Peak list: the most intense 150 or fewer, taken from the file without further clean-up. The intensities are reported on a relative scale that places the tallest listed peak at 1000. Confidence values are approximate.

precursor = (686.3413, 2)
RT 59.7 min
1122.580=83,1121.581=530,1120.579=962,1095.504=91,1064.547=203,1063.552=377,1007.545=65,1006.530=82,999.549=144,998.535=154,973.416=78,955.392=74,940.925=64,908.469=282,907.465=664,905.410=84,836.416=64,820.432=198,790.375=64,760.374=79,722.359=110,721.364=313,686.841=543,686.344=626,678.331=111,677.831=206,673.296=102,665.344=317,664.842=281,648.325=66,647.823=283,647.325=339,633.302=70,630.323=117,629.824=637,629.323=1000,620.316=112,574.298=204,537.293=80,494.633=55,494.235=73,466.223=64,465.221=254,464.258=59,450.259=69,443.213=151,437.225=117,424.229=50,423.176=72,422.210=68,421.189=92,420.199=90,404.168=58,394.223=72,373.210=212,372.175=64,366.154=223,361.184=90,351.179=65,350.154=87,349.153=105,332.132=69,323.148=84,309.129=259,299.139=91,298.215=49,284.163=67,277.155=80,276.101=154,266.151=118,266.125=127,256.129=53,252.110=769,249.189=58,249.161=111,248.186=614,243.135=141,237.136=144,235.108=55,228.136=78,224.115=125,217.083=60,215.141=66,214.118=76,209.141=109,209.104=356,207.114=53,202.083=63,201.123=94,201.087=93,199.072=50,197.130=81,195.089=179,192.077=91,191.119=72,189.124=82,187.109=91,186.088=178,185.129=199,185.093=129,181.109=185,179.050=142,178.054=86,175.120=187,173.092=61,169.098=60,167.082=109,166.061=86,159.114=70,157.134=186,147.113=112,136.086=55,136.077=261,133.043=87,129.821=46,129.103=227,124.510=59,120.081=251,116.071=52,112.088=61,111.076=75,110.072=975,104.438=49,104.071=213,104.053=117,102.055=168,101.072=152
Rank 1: [Carbamyl]-AHGGVSVFGGVGER - 90%
Modifications: carbamylation on the N-terminus
Elemental formula: C58H90N20O19
Explained intensity: 53%
Cleavages seen: 10 of 13
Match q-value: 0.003
Protein: ATP synthase subunit beta, chloroplastic (atpB, P06284)
Position in protein: 190-203
Neutral mass: 1370.668 Da
Explained peaks:
102.06: imm E
110.07: imm H
111.08: imm H isotope
112.09: imm R-NH3
120.08: imm F
159.11: internal-VS-CO
169.10: internal-VS-H2O
175.12: y1
187.11: internal-VS
195.09: internal-HG
214.12: internal-GGV
224.12: a2
252.11: b2
309.13: b3
351.18: internal-HGGV
361.18: y3
366.15: b4
437.23: a5
465.22: b5
466.22: b5 isotope
574.30: y6
620.32: y13-H2O^2
629.32: y13^2
629.82: y13^2 isotope
630.32: y13^2 2nd isotope
677.83: parent-NH3^2
678.33: parent-NH3^2 isotope
686.34: parent^2
686.84: parent^2 isotope
721.36: y7
820.43: y8
907.47: y9
908.47: y9 isotope
1006.53: y10
1063.55: y11
1064.55: y11 isotope
1120.58: y12
1121.58: y12 isotope
1122.58: y12 2nd isotope

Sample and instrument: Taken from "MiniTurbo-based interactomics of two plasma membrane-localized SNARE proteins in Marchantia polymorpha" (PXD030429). In terms of species, the sample is from Marchantia polymorpha. The study sets up miniTurbo-based proximity biotin labelling in the liverwort Marchantia polymorpha, using the plasma membrane SNARE proteins MpSYP12A and MpSYP13B as baits. Streptavidin pulldowns are compared with a Myc co-immunoprecipitation approach to identify candidate interactors of each SNARE. The digest was prepared with trypsin. How were the spectra acquired? On Q Exactive, using HCD.